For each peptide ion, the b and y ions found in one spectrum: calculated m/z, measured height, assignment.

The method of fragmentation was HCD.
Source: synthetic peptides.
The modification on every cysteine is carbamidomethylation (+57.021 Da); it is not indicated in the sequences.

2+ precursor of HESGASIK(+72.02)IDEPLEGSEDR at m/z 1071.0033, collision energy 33
175.1190 : 38 (y_1)
267.1088 : 100 (b_2)
290.1459 : 17 (y_2)
354.1408 : 17 (b_3)
411.1623 : 8 (b_4)
482.1994 : 32 (b_5)
563.2420 : 47 (y_5)
569.2314 : 27 (b_6)
682.3155 : 17 (b_7)
692.2845 : 12 (y_6)
805.3687 : 6 (y_7)
882.4316 : 37 (b_8)
902.4214 : 70 (y_8)
995.5156 : 17 (b_9)
1031.4640 : 77 (y_9)
1110.5426 : 20 (b_10)
1146.4910 : 53 (y_10)
1239.5852 : 16 (b_11)
1259.5750 : 47 (y_11)
1459.6910 : 65 (y_12)
1572.7751 : 17 (y_13)
1578.7646 : 6 (b_14)
1659.8071 : 26 (y_14)
1730.8444 : 9 (y_15)
1787.8657 : 16 (y_16)
1874.8978 : 43 (y_17)

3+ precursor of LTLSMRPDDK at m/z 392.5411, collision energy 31
147.1128 : 44 (y_1)
215.1390 : 46 (b_2)
262.1397 : 100 (y_2)
377.1667 : 2 (y_3)
381.1842 : 7 (y_6²⁺)
400.2284 : 1 (b_7²⁺)
415.2551 : 1 (b_4)
424.7002 : 39 (y_7²⁺)
474.2195 : 8 (y_4)
481.2422 : 90 (y_8²⁺)
531.7661 : 44 (y_9²⁺)
630.3206 : 8 (y_5)
761.3610 : 14 (y_6)
848.3931 : 75 (y_7)
961.4772 : 2 (y_8)

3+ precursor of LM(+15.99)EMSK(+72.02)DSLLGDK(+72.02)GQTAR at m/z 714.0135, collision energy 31
175.1190 : 60 (y_1)
246.1561 : 6 (y_2)
261.1267 : 9 (b_2)
347.2037 : 35 (y_3)
366.7036 : 8 (y_6²⁺)
390.1693 : 14 (b_3)
404.6826 : 2 (b_6²⁺)
424.2170 : 2 (y_7²⁺)
452.7278 : 5 (y_8²⁺)
475.2623 : 5 (y_4)
505.7121 : 10 (b_8²⁺)
509.2698 : 22 (y_9²⁺)
521.2098 : 11 (b_4)
532.2838 : 35 (y_5)
562.2542 : 8 (b_9²⁺)
565.8118 : 3 (y_10²⁺)
608.2418 : 2 (b_5)
647.3069 : 5 (b_11²⁺)
732.3999 : 36 (y_6)
808.3579 : 2 (b_6)
833.3892 : 3 (b_14²⁺)
847.4268 : 13 (y_7)
904.4483 : 100 (y_8)
923.3849 : 6 (b_7)
940.4569 : 1 (y_16²⁺)
947.9423 : 2 (b_16²⁺)
1010.4169 : 3 (b_8)
1017.5323 : 27 (y_9)
1123.5010 : 1 (b_9)
1130.6165 : 5 (y_10)
1236.5851 : 3 (b_10)
1332.6754 : 3 (y_12)

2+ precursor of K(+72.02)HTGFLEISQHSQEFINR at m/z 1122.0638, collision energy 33
175.1190 : 18 (y_1)
289.1619 : 9 (y_2)
338.1823 : 100 (b_2)
402.2459 : 6 (y_3)
439.2299 : 11 (b_3)
549.3143 : 8 (y_4)
643.3198 : 10 (b_5)
756.4039 : 5 (b_6)
806.4155 : 4 (y_6)
885.4465 : 12 (b_7)
893.4476 : 13 (y_7)
998.5306 : 4 (b_8)
1030.5065 : 11 (y_8)
1245.5970 : 20 (y_10)
1358.6812 : 14 (y_11)
1487.7238 : 11 (y_12)
1905.9453 : 5 (y_16)

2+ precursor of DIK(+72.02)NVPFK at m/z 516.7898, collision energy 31
147.1128 : 26 (y_1)
229.1183 : 16 (b_2)
294.1812 : 15 (y_2)
321.6765 : 1 (b_5²⁺)
391.2340 : 100 (y_3)
402.7343 : 13 (y_6²⁺)
429.2344 : 16 (b_3)
459.2764 : 6 (y_7²⁺)
490.3024 : 17 (y_4)
543.2773 : 5 (b_4)
604.3453 : 29 (y_5)
642.3457 : 6 (b_5)
739.3985 : 1 (b_6)
804.4614 : 76 (y_6)
886.4669 : 1 (b_7)
917.5455 : 1 (y_7)

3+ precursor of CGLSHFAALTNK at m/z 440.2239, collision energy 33
147.1128 : 100 (y_1)
181.6053 : 48 (y_3²⁺)
218.0594 : 30 (b_2)
261.1557 : 62 (y_2)
278.1208 : 15 (b_5²⁺)
331.1435 : 19 (b_3)
351.6550 : 14 (b_6²⁺)
362.2034 : 76 (y_3)
387.1736 : 13 (b_7²⁺)
418.1755 : 9 (b_4)
422.6922 : 9 (b_8²⁺)
451.2481 : 29 (y_8²⁺)
475.2875 : 21 (y_4)
494.7642 : 15 (y_9²⁺)
546.3246 : 45 (y_5)
555.2344 : 39 (b_5)
579.8170 : 9 (y_11²⁺)
617.3617 : 63 (y_6)
702.3028 : 14 (b_6)
764.4301 : 57 (y_7)
773.3399 : 9 (b_7)
844.3770 : 24 (b_8)
901.4890 : 8 (y_8)

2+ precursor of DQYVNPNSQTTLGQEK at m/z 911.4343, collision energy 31
147.1128 : 7 (y_1)
244.0928 : 100 (b_2)
276.1554 : 1 (y_2)
407.1561 : 63 (b_3)
461.2354 : 10 (y_4)
506.2245 : 5 (b_4)
553.2778 : 3 (y_10²⁺)
574.3195 : 5 (y_5)
601.8042 : 6 (y_11²⁺)
675.3672 : 11 (y_6)
717.3203 : 2 (b_6)
776.4149 : 9 (y_7)
904.4734 : 1 (y_8)
991.5055 : 8 (y_9)
1105.5483 : 6 (y_10)
1202.6012 : 26 (y_11)
1248.5491 : 1 (b_11)
1316.6440 : 18 (y_12)
1415.7125 : 9 (y_13)
1578.7759 : 3 (y_14)

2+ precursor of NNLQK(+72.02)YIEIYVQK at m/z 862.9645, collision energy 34
147.1128 : 18 (y_1)
229.0931 : 100 (b_2)
275.1714 : 23 (y_2)
342.1772 : 60 (b_3)
374.2398 : 29 (y_3)
470.2358 : 9 (b_4)
537.3031 : 45 (y_4)
650.3872 : 18 (y_5)
670.3519 : 9 (b_5)
779.4298 : 30 (y_6)
833.4152 : 3 (b_6)
892.5139 : 28 (y_7)
1055.5771 : 40 (y_8)
1075.5419 : 2 (b_8)
1255.6932 : 22 (y_9)
1383.7518 : 10 (y_10)
1496.8359 : 4 (y_11)

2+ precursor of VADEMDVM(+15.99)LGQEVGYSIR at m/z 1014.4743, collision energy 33
171.1128 : 16 (b_2)
175.1190 : 71 (y_1)
286.1397 : 30 (b_3)
288.2030 : 39 (y_2)
375.2350 : 23 (y_3)
415.1823 : 12 (b_4)
595.3198 : 64 (y_5)
661.2498 : 20 (b_6)
694.3882 : 33 (y_6)
823.4308 : 25 (y_7)
951.4894 : 13 (y_8)
1008.5109 : 100 (y_9)
1121.5950 : 73 (y_10)
1268.6304 : 43 (y_11)
1367.6987 : 16 (y_12)
1482.7257 : 21 (y_13)

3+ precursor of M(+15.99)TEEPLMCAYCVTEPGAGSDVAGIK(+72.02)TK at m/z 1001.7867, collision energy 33
147.1128 : 15 (y_1)
248.1605 : 10 (y_2)
249.0903 : 13 (b_2)
378.1329 : 6 (b_3)
448.2766 : 35 (y_3)
507.1755 : 14 (b_4)
618.3821 : 26 (y_5)
636.8433 : 43 (y_13²⁺)
689.4192 : 24 (y_6)
717.3124 : 12 (b_6)
788.4876 : 20 (y_7)
848.3528 : 14 (b_7)
903.5146 : 10 (y_8)
990.5466 : 8 (y_9)
1047.5681 : 23 (y_10)
1118.6052 : 8 (y_11)
1175.6266 : 15 (y_12)
1272.6794 : 100 (y_13)
1502.7697 : 7 (y_15)

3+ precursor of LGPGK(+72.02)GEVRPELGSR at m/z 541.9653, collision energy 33
171.1128 : 8 (b_2)
175.1190 : 12 (y_1)
268.1656 : 1 (b_3)
319.1725 : 2 (y_3)
325.1870 : 1 (b_4)
329.6796 : 1 (y_6²⁺)
407.7301 : 3 (y_7²⁺)
432.2565 : 7 (y_4)
457.2643 : 31 (y_8²⁺)
521.7856 : 3 (y_9²⁺)
525.3031 : 1 (b_5)
550.2964 : 64 (y_10²⁺)
596.8196 : 1 (b_11²⁺)
650.3544 : 27 (y_11²⁺)
658.3519 : 12 (y_6)
678.8651 : 100 (y_12²⁺)
727.3915 : 52 (y_13²⁺)
755.9023 : 68 (y_14²⁺)
913.5214 : 1 (y_8)
1192.6321 : 1 (b_11)